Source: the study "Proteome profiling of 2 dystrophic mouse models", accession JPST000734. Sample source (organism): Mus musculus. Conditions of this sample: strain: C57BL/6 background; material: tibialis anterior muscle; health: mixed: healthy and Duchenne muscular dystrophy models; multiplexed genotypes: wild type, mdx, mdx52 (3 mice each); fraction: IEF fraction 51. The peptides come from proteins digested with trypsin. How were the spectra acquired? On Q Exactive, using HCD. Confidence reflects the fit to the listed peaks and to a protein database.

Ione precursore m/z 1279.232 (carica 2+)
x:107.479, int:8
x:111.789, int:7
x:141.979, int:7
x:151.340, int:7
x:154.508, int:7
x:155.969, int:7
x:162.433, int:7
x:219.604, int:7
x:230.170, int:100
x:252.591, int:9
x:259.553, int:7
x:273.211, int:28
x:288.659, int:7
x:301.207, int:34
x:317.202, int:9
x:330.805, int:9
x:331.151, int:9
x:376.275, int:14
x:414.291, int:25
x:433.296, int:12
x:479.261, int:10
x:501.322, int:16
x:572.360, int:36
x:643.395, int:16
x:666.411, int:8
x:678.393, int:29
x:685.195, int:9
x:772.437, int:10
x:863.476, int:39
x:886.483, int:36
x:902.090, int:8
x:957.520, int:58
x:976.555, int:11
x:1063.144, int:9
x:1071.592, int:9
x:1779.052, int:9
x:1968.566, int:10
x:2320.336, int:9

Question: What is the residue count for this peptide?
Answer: The peptide has 22 residues.

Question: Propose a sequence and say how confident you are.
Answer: [+229.1629]-AISAAENAILEVAVIGQSGTGK[+229.1629], probability 99%

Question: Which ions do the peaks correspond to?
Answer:
376.275	y1
433.296	y2
678.393	y5
863.476	y7
976.555	y8
301.207	b1
414.291	b2
501.322	b3
572.360	b4
643.395	b5
772.437	b6
886.483	b7
957.520	b8
273.211	a1
230.170	tag ion

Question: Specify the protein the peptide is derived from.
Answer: Interferon gamma inducible protein 47 (Ifi47, Q99M59), residues 66 to 87.

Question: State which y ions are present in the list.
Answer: y1, y2, y5, y7 and y8.